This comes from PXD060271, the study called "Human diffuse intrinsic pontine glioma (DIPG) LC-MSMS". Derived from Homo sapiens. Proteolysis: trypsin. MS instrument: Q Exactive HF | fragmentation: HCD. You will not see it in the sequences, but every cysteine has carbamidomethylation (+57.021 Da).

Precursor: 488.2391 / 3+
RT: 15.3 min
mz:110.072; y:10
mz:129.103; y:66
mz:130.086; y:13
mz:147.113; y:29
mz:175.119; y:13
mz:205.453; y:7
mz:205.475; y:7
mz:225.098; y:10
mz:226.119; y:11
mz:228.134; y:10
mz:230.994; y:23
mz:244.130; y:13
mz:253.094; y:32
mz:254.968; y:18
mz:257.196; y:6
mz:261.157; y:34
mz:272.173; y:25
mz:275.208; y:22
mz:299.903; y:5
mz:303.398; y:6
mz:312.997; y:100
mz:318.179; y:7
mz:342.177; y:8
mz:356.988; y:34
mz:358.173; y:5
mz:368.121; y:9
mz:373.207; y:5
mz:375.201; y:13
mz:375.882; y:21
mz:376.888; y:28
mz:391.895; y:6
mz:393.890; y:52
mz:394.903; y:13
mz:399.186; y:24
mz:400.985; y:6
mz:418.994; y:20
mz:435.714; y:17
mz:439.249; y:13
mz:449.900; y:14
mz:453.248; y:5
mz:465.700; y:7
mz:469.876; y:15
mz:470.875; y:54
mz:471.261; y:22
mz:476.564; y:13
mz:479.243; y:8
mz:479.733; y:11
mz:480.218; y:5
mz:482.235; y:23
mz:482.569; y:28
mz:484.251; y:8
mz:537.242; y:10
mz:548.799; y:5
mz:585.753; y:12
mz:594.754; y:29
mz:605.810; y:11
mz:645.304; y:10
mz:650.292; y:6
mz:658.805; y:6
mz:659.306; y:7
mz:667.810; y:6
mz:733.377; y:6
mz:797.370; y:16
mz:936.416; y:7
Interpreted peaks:
147.113  y(1) +K
275.208  y(2) +K
733.377  y(6)
484.251  y(8)++ +PH
605.810  y(10)++ +DK
449.900  y(11)+++ +H
253.094  b(2) +DH
368.121  b(3) +D
537.242  b(9)++
594.754  b(10)++ +D
658.805  b(11)++ +K
129.103  y(1)-H2O
130.086  y(1)-NH3
257.196  y(2)-H2O
373.207  y(3)-NH3
585.753  b(10)-H2O++
650.292  b(11)-NH3++
225.098  a(2)
482.235  parent-H2O+++
482.569  parent-NH3+++
110.072  imm H
659.306  b(11)++ 13C
Putative peptide: DHDKPHQQSDKK (prob. 0.99)
Modified residues: none
Explained intensity: 33%
Cleavages seen: 8 of 11
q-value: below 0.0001
Species: Homo sapiens